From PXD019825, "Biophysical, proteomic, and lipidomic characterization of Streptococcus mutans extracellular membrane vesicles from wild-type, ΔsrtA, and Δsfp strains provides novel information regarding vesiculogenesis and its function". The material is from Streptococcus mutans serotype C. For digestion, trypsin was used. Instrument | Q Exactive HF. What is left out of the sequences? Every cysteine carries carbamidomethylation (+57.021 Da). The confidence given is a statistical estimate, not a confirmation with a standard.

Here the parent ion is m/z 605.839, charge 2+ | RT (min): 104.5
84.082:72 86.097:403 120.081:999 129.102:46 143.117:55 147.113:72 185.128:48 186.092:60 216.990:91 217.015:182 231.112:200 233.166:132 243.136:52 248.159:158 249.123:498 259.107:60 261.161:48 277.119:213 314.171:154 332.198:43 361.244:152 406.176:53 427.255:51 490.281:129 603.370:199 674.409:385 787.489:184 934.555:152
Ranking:
  EFFLALELTK (prob. 99%)
Matched intensity: 87%; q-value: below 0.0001; Source protein: Penicillin-binding protein PBP2A (pbp2a, A0AAX1K1Z5); Organism: Streptococcus mutans; Precursor neutral mass: 1209.663 Da; Stretches of unproven order: E1-F2
Ions assigned:
84.082: immonium K-NH3
86.097: immonium L/I
120.081: immonium F
129.102: y1-H2O
147.113: y1
185.128: internal-LA
233.166: internal-FL-CO
248.159: y2
249.123: a2
259.107: b2-H2O
261.161: internal-FL
277.119: b2
314.171: internal-ALE
332.198: internal-FLA
361.244: y3
406.176: b3-H2O
427.255: internal-LALE
490.281: y4
603.370: y5
674.409: y6
787.489: y7
934.555: y8